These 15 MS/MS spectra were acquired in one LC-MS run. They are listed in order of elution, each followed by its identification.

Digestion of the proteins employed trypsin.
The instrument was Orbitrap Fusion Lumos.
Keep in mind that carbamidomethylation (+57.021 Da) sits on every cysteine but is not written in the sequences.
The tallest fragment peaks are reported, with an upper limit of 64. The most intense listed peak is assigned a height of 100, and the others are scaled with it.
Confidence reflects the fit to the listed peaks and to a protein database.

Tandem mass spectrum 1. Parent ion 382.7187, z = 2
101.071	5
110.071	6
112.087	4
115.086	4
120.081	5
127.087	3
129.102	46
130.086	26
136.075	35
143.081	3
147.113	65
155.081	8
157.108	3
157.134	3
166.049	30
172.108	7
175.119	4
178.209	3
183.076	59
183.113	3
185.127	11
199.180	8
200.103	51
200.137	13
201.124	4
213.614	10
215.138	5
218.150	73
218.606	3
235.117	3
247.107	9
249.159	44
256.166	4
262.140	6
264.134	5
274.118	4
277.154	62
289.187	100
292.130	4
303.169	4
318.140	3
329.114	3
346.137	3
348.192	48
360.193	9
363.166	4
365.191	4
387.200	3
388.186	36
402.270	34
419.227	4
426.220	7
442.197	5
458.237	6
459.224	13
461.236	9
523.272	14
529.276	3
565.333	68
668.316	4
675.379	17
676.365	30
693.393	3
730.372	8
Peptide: AQYLAAK
Estimated confidence: 99%
Alternative assignments: -
Observed mass: 763.423 Da
Peak identities: 101.071 Imm-Q, 115.086 int(AA-CO), 129.102 y1-H2O, 130.086 y1-NH3, 136.075 Imm-Y, 143.081 int(AA), 147.113 y1, 157.134 int(LA-CO), 172.108 a2, 183.076 b2-NH3, 185.127 int(LA), 200.103 b2, 200.137 y2-H2O, 201.124 y2-NH3, 218.150 y2, 249.159 int(YL-CO), 256.166 int(LAA), 264.134 int(QY-CO), 277.154 int(YL), 289.187 y3, 292.130 int(QY), 346.137 b3-NH3, 348.192 int(YLA), 363.166 b3, 402.270 y4, 419.227 int(YLAA), 458.237 b4-H2O, 459.224 b4-NH3, 529.276 b5-H2O, 565.333 y5, 676.365 y6-NH3, 693.393 y6

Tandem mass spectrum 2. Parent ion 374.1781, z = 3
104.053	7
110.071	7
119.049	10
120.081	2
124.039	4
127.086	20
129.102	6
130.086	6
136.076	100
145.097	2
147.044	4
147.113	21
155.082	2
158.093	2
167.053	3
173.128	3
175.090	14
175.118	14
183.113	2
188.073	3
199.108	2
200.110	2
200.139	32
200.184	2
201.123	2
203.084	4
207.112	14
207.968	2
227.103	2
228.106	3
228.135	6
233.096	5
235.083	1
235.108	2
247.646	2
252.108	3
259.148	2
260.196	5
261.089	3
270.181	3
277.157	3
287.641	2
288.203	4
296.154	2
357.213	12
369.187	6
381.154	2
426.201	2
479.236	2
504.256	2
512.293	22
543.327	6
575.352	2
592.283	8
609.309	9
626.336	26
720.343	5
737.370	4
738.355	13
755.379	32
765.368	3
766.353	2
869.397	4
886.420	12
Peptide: YAMENHSLR
Estimated confidence: 99%
Alternative assignments: -
Observed mass: 1119.512 Da
Peak identities: 104.053 Imm-M, 110.071 Imm-H, 136.076 Imm-Y, 158.093 y1-NH3, 173.128 int(SL-CO), 175.090 int(AM-CO), 175.118 y1, 183.113 int(SL-H2O), 201.123 int(SL), 203.084 int(AM), 207.112 a2, 233.096 int(ME-CO), 235.108 b2, 247.646 y4-H2O 2+, 252.108 int(NH), 261.089 int(ME), 288.203 y2, 369.187 y6-H2O 2+, 381.154 int(ENH), 479.236 y8 2+, 512.293 y4, 609.309 y5-NH3, 626.336 y5, 737.370 y6-H2O, 738.355 y6-NH3, 755.379 y6, 869.397 y7-NH3, 886.420 y7

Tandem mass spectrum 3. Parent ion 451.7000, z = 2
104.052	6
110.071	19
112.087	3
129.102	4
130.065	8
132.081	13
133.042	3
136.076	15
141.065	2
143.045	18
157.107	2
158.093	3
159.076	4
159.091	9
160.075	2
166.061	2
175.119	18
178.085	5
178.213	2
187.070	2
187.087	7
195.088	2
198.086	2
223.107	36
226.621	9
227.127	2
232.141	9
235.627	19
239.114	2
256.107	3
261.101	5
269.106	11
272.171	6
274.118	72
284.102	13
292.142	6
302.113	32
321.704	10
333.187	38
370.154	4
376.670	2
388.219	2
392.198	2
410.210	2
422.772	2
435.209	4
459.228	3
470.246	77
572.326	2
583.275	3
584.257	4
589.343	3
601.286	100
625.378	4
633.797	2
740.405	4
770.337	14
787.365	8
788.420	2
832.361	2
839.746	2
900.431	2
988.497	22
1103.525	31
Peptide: DWMHTGR
Estimated confidence: 99%
Alternative assignments: -
Observed mass: 901.385 Da
Peak identities: 104.052 Imm-M, 110.071 Imm-H, 112.087 Imm-R-NH3, 141.065 int(TG-H2O), 157.107 y1-H2O, 158.093 y1-NH3, 159.076 int(TG), 159.091 Imm-W, 175.119 y1, 226.621 y4-H2O 2+, 232.141 y2, 235.627 y4 2+, 239.114 int(HT), 269.106 int(MH), 274.118 a2, 284.102 b2-H2O, 292.142 y5-H2O 2+, 302.113 b2, 333.187 y3, 370.154 int(MHT), 470.246 y4, 583.275 y5-H2O, 584.257 y5-NH3, 601.286 y5, 770.337 y6-NH3, 787.365 y6

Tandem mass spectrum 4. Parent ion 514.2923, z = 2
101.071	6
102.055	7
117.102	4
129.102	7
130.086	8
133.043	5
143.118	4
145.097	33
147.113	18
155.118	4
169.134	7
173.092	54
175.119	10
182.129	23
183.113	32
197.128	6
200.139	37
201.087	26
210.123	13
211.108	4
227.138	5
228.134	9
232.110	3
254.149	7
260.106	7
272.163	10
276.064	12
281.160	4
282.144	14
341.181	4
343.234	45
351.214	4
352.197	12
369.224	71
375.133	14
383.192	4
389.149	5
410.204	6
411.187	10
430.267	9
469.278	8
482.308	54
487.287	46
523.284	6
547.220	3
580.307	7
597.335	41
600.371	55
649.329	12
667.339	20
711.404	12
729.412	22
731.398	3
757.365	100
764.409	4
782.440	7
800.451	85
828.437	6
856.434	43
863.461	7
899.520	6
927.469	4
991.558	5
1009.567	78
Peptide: QVAELGSPVK
Estimated confidence: 99%
Alternative assignments: -
Observed mass: 1026.570 Da
Peak identities: 101.071 a1, 102.055 Imm-E, 129.102 y1-H2O, 130.086 y1-NH3, 147.113 y1, 200.139 a2, 210.123 b2-H2O, 211.108 b2-NH3, 228.134 b2, 281.160 b3-H2O, 282.144 b3-NH3, 341.181 int(GSPV), 343.234 y3, 410.204 b4-H2O, 411.187 b4-NH3, 430.267 y4, 469.278 y5-H2O, 487.287 y5, 523.284 b5-H2O, 580.307 b6-H2O, 600.371 y6, 667.339 b7-H2O, 711.404 y7-H2O, 729.412 y7, 782.440 y8-H2O, 800.451 y8, 863.461 b9-H2O, 899.520 y9

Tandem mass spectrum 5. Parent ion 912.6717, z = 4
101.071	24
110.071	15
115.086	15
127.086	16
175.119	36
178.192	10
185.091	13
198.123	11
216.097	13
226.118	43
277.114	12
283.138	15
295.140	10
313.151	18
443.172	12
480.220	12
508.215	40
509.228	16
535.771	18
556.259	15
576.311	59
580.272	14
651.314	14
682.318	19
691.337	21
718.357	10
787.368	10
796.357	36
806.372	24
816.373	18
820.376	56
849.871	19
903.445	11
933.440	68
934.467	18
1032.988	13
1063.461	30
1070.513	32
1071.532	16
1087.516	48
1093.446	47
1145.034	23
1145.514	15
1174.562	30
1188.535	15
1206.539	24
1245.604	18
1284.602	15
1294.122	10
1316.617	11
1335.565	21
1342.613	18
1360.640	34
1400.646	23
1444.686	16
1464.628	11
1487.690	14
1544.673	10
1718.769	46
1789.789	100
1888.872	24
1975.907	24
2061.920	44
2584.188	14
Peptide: GPQCLPSDHAPLSPQSSVASSGSGGSEHLEDQTTAR
Estimated confidence: 99%
Alternative assignments: -
Observed mass: 3646.658 Da
Peak identities: 101.071 Imm-Q, 110.071 Imm-H, 127.086 a2, 175.119 y1, 185.091 int(PS), 198.123 int(PQ-CO), 216.097 int(QS), 226.118 int(PQ), 283.138 b3, 295.140 int(SPQ-H2O), 313.151 int(SPQ), 443.172 b4, 508.215 int(PSDHA), 535.771 y9 2+, 556.259 b5, 576.311 y5, 691.337 y6, 816.373 y16 2+, 820.376 y7, 1063.461 b10, 1070.513 y9, 1284.602 y26-NH3 2+, 1342.613 b13-H2O, 1360.640 b13, 1400.646 y13, 1487.690 y14, 1544.673 y15, 1718.769 y17, 1789.789 y18, 1888.872 y19, 1975.907 y20

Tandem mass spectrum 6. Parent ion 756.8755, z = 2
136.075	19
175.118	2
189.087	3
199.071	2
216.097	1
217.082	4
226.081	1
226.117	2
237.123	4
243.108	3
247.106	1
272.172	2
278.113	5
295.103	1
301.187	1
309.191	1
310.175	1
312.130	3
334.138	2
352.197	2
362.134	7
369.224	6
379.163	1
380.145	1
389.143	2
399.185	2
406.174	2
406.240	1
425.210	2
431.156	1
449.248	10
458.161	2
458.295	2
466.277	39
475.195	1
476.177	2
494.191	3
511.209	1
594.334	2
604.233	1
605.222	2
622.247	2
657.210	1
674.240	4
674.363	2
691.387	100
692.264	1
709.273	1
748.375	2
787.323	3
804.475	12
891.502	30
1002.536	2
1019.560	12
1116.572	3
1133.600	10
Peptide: DTYNQSIPQPPPR
Estimated confidence: 99%
Alternative assignments: -
Observed mass: 1511.736 Da
Peak identities: 136.075 Imm-Y, 175.118 y1, 189.087 a2, 199.071 b2-H2O, 216.097 int(QS), 217.082 b2, 226.117 int(PQ), 243.108 int(NQ), 272.172 y2, 278.113 int(YN), 352.197 y3-NH3, 362.134 b3-H2O, 369.224 y3, 379.163 int(TYN), 380.145 b3, 406.174 int(YNQ), 449.248 y4-NH3, 466.277 y4, 476.177 b4-H2O, 494.191 b4, 594.334 y5, 604.233 b5-H2O, 605.222 b5-NH3, 622.247 b5, 674.363 y6-NH3, 691.387 y6, 709.273 b6, 804.475 y7, 891.502 y8, 1002.536 y9-NH3, 1019.560 y9, 1116.572 y10-NH3, 1133.600 y10

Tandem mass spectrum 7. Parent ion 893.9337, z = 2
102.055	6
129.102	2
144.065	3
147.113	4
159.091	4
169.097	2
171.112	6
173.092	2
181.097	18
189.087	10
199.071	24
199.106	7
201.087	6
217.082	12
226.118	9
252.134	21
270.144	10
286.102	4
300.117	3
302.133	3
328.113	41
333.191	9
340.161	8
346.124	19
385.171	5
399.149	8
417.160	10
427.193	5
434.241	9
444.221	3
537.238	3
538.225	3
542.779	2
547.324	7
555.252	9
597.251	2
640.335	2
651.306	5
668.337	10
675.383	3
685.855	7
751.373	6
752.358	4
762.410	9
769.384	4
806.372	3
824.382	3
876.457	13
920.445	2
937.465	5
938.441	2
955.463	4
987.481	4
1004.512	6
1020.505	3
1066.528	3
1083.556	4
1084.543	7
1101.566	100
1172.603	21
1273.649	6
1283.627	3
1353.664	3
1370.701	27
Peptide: DTEAPTAPQNSQLTWK
Estimated confidence: 99%
Alternative assignments: -
Observed mass: 1785.853 Da
Peak identities: 102.055 Imm-E, 129.102 y1-H2O, 147.113 y1, 159.091 Imm-W, 169.097 int(AP), 171.112 int(PT-CO), 173.092 int(TA), 181.097 int(PT-H2O), 189.087 a2, 199.071 b2-H2O, 199.106 int(PT), 201.087 int(EA), 217.082 b2, 226.118 int(PQ), 252.134 int(APT-H2O), 270.144 int(APT), 302.133 int(TEA), 328.113 b3-H2O, 333.191 y2, 340.161 int(PQN), 346.124 b3, 399.149 b4-H2O, 417.160 b4, 427.193 int(PQNS), 434.241 y3, 542.779 y9-NH3 2+, 547.324 y4, 555.252 int(PQNSQ), 597.251 b6-H2O, 668.337 int(PQNSQL), 675.383 y5, 685.855 y12 2+, 762.410 y6, 876.457 y7, 987.481 y8-NH3, 1004.512 y8, 1083.556 y9-H2O, 1084.543 y9-NH3, 1101.566 y9, 1172.603 y10, 1273.649 y11, 1370.701 y12

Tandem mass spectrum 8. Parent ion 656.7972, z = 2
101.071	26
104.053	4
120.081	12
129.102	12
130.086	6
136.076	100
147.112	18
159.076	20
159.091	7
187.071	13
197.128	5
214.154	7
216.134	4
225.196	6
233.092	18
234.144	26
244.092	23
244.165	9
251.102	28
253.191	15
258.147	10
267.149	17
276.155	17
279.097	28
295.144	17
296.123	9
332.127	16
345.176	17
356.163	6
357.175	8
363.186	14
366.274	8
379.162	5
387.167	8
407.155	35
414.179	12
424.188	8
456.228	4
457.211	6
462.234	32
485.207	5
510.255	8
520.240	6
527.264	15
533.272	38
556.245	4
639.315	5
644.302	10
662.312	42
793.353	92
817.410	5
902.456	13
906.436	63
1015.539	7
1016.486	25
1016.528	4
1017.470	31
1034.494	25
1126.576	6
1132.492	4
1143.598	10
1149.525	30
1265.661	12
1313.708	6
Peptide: YDQLMEAWEK
Estimated confidence: 99%
Alternative assignments: -
Observed mass: 1311.580 Da
Peak identities: 101.071 Imm-Q, 104.053 Imm-M, 129.102 y1-H2O, 130.086 y1-NH3, 136.076 Imm-Y, 147.112 y1, 159.091 Imm-W, 244.092 int(DQ), 251.102 a2, 258.147 y2-H2O, 276.155 y2, 279.097 b2, 332.127 int(MEA), 357.175 int(DQL), 379.162 a3, 387.167 int(EAW), 407.155 b3, 462.234 y3, 520.240 b4, 533.272 y4, 644.302 y5-H2O, 662.312 y5, 793.353 y6, 906.436 y7, 1016.486 y8-H2O, 1017.470 y8-NH3, 1034.494 y8, 1132.492 y9-NH3, 1149.525 y9

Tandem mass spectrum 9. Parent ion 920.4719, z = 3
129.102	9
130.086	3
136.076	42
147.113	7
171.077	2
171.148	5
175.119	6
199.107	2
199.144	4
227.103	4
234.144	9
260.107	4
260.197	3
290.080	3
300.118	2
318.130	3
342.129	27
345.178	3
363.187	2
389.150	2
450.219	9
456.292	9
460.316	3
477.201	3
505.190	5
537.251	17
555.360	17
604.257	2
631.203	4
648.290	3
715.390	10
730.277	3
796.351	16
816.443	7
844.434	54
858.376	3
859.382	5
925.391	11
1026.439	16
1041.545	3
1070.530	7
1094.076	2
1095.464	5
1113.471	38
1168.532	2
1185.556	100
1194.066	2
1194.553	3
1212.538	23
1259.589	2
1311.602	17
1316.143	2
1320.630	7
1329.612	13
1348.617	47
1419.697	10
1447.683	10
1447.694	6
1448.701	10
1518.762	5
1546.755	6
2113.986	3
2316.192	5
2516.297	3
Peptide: KDAEEEESELVGDRPTTLNSVSLLK
Estimated confidence: 90%
Alternative assignments: -
Observed mass: 2758.394 Da
Peak identities: 129.102 y1-H2O, 130.086 y1-NH3, 147.113 y1, 227.103 b2-NH3, 260.197 y2, 460.316 y4, 1094.076 y20 2+, 1185.556 b22-NH3 2+, 1194.066 b22 2+, 1316.143 y24 2+, 2113.986 b19, 2316.192 y21, 2516.297 y23

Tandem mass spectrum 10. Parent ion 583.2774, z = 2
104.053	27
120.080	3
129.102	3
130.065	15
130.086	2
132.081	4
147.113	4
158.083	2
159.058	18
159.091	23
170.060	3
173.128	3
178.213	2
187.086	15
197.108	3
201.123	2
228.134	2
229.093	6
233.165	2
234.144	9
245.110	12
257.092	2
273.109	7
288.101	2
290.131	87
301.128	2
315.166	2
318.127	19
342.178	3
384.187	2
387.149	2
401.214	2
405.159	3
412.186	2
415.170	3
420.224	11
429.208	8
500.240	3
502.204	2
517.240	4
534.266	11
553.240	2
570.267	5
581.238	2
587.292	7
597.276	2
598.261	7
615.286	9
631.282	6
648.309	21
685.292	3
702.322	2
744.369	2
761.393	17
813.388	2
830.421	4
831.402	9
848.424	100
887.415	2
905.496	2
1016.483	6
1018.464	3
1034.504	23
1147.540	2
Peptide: MWSLNNWSK
Estimated confidence: 99%
Alternative assignments: -
Observed mass: 1164.540 Da
Peak identities: 104.053 Imm-M, 129.102 y1-H2O, 130.086 y1-NH3, 147.113 y1, 159.091 Imm-W, 173.128 int(SL-CO), 201.123 int(SL), 228.134 int(LN), 229.093 int(NN), 234.144 y2, 290.131 a2, 301.128 int(NW), 315.166 int(SLN), 318.127 b2, 342.178 int(LNN), 387.149 b3-H2O, 405.159 b3, 415.170 int(NNW), 420.224 y3, 429.208 int(SLNN), 502.204 int(NNWS), 517.240 y4-NH3, 534.266 y4, 631.282 y5-NH3, 648.309 y5, 744.369 y6-NH3, 761.393 y6, 830.421 y7-H2O, 831.402 y7-NH3, 848.424 y7, 1034.504 y8

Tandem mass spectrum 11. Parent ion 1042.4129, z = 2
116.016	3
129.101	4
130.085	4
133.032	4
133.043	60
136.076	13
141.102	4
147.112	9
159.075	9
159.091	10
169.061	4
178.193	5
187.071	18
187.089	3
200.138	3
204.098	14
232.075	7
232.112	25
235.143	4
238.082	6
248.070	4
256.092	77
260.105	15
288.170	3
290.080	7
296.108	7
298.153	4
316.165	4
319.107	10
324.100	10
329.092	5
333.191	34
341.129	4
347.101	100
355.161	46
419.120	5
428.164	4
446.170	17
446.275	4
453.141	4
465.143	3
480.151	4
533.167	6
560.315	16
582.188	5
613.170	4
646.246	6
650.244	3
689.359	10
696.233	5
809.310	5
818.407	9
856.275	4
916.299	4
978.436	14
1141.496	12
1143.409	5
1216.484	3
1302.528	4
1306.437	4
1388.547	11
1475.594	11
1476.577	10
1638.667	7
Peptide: DACVYSSCYCEENIWK
Estimated confidence: 99%
Alternative assignments: -
Observed mass: 2082.811 Da
Peak identities: 129.101 y1-H2O, 130.085 y1-NH3, 133.043 Imm-C(cam), 136.076 Imm-Y, 147.112 y1, 159.075 a2, 159.091 Imm-W, 169.061 b2-H2O, 187.071 b2, 232.075 int(AC), 232.112 int(CV-CO), 248.070 int(SC), 260.105 int(CV), 290.080 int(CE), 296.108 int(CY-CO), 316.165 y2-NH3, 319.107 a3, 324.100 int(CY), 329.092 b3-H2O, 333.191 y2, 347.101 b3, 419.120 int(CEE), 428.164 b4-H2O, 446.170 b4, 446.275 y3, 453.141 int(YCE), 533.167 int(CEEN), 560.315 y4, 582.188 int(YCEE), 613.170 int(CYCE), 689.359 y5, 818.407 y6, 978.436 y7, 1141.496 y8, 1388.547 y10, 1475.594 y11, 1638.667 y12

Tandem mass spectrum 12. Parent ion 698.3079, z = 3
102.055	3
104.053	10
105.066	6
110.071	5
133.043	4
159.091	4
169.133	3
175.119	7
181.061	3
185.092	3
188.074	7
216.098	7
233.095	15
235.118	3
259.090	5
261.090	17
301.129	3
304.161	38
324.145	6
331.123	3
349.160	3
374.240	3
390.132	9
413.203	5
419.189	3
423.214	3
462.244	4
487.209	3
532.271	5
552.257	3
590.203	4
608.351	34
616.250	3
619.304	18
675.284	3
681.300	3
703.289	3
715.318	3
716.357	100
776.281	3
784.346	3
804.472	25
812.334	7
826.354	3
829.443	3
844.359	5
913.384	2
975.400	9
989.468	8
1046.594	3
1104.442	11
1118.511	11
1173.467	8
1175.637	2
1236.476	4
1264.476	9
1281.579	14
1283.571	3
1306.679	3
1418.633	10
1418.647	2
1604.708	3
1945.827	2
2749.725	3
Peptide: MEEVWHYECIPSIDER
Estimated confidence: 99%
Alternative assignments: -
Observed mass: 2091.902 Da
Peak identities: 102.055 Imm-E, 104.053 Imm-M, 110.071 Imm-H, 133.043 Imm-C(cam), 159.091 Imm-W, 175.119 y1, 185.092 int(PS), 233.095 a2, 259.090 int(EE), 261.090 b2, 301.129 int(HY), 304.161 y2, 324.145 int(WH), 390.132 b3, 413.203 int(PSID), 419.189 y3, 423.214 int(VWH), 487.209 int(WHY), 532.271 y4, 552.257 int(EVWH), 590.203 int(HYEC), 616.250 int(WHYE), 619.304 y5, 675.284 b5, 716.357 y6, 784.346 a6, 812.334 b6, 829.443 y7, 975.400 b7, 989.468 y8, 1104.442 b8, 1118.511 y9, 1236.476 a9, 1264.476 b9, 1281.579 y10, 1418.633 y11, 1604.708 y12

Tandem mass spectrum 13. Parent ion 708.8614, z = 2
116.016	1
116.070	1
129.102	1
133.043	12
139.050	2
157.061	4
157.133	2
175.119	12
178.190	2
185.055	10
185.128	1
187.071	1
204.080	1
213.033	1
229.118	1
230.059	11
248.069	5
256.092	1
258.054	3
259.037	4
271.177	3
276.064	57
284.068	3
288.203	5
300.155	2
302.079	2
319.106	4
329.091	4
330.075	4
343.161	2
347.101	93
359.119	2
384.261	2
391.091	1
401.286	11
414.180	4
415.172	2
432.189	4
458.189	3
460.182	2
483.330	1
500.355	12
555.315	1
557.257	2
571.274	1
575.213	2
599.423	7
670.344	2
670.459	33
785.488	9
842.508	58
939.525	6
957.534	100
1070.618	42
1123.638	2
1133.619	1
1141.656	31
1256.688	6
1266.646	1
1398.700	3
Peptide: CDALDGDAVVLLR
Estimated confidence: 99%
Alternative assignments: -
Observed mass: 1415.708 Da
Peak identities: 133.043 a1, 157.133 int(AL-CO), 175.119 y1, 185.128 int(AL), 187.071 int(DA), 229.118 int(LD), 248.069 a2, 258.054 b2-H2O, 271.177 y2-NH3, 276.064 b2, 288.203 y2, 300.155 int(DAL), 319.106 a3, 329.091 b3-H2O, 343.161 int(GDAV), 347.101 b3, 359.119 int(DGDA), 384.261 y3-NH3, 401.286 y3, 432.189 a4, 460.182 b4, 483.330 y4-NH3, 500.355 y4, 575.213 b5, 599.423 y5, 670.459 y6, 785.488 y7, 842.508 y8, 939.525 y9-H2O, 957.534 y9, 1070.618 y10, 1123.638 y11-H2O, 1141.656 y11, 1256.688 y12

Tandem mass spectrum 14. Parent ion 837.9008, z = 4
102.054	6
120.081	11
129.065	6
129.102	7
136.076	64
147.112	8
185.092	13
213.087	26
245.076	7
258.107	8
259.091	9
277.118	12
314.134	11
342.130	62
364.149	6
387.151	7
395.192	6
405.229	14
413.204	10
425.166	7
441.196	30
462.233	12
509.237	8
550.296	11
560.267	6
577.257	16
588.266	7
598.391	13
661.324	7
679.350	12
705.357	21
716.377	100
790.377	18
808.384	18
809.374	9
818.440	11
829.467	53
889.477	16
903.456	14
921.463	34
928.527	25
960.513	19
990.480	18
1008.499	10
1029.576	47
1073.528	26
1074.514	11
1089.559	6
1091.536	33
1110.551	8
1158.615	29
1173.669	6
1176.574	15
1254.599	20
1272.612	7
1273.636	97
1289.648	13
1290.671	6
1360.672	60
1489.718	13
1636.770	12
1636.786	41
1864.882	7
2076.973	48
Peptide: EGILHEELSTYPDEVFESPSEAALKDWEK
Estimated confidence: 99%
Alternative assignments: -
Observed mass: 3347.574 Da
Peak identities: 102.054 a1, 120.081 Imm-F, 129.102 y1-H2O, 136.076 Imm-Y, 147.112 y1, 185.092 int(SP), 213.087 int(PD), 245.076 int(DE), 259.091 int(EE), 277.118 int(FE), 314.134 int(ESP), 342.130 int(PDE), 364.149 int(FES), 441.196 int(PDEV), 462.233 y3, 509.237 int(LHEE), 550.296 b5, 577.257 y4, 588.266 int(PDEVF), 661.324 b6-H2O, 679.350 b6, 705.357 y5, 790.377 b7-H2O, 808.384 b7, 818.440 y6, 889.477 y7, 903.456 b8-H2O, 921.463 b8, 960.513 y8, 1008.499 b9, 1089.559 y9, 1091.536 b10-H2O, 1176.574 y10, 1254.599 b11-H2O, 1272.612 b11, 1273.636 y11, 1360.672 y12, 1489.718 y13, 1636.786 y14, 1864.882 y16, 2076.973 y18

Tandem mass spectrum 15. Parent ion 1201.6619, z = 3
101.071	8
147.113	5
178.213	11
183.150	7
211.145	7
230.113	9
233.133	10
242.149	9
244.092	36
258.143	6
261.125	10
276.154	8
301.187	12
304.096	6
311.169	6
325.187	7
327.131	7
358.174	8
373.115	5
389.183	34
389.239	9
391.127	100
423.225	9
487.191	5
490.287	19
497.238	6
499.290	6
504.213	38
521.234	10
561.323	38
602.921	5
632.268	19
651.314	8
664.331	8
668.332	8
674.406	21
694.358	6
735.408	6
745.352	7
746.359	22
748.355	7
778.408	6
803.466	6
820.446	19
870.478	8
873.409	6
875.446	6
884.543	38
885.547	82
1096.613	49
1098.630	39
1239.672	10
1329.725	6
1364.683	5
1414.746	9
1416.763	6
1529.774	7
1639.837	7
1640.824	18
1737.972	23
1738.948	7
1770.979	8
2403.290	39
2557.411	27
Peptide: TQQPNVPIPAPPSSQLPIPPSQPAQLALHVPTPGK
Estimated confidence: 90%
Alternative assignments: -
Observed mass: 3601.964 Da
Peak identities: 101.071 Imm-Q, 147.113 y1, 230.113 b2, 301.187 y3, 358.174 b3, 499.290 y5, 651.314 b6-NH3, 668.332 b6, 735.408 y7, 748.355 b7-NH3, 1414.746 b14, 1737.972 y17, 2557.411 y25